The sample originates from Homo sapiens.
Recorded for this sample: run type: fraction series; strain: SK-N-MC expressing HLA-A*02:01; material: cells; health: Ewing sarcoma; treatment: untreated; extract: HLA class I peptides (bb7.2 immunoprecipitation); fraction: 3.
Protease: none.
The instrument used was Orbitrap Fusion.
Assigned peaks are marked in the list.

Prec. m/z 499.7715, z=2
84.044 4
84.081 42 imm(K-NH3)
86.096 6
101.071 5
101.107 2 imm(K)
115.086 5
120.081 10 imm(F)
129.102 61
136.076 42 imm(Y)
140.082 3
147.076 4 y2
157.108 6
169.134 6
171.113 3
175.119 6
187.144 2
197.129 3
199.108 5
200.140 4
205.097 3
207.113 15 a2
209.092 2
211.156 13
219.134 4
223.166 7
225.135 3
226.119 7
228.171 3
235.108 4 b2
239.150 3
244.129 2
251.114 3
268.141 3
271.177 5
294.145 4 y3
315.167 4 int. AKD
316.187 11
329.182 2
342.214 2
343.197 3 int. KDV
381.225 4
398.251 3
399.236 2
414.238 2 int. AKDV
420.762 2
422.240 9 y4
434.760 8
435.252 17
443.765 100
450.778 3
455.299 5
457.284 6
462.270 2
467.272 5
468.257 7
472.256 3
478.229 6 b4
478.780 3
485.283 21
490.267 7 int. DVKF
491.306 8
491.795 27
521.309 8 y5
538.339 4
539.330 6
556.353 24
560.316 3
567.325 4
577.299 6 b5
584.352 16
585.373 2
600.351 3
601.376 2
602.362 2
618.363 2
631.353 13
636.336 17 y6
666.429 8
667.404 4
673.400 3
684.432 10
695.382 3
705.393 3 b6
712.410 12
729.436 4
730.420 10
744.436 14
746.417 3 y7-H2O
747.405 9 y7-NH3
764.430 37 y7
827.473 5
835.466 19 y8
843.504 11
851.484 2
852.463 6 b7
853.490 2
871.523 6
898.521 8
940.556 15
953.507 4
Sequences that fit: {"YAKDVKFGA": "99%"}
Mods: none | Molecular formula: C47H71N11O13 | Calculated mass: 997.5233 Da | Error: +5.2 ppm | Cleavages seen: 7 of 8 | Protein match: 60 kDa heat shock protein, mitochondrial (HSPD1, P10809) | Position in protein: 26-34 | Protein's organism: Homo sapiens | Stretches of unproven order: G8-A9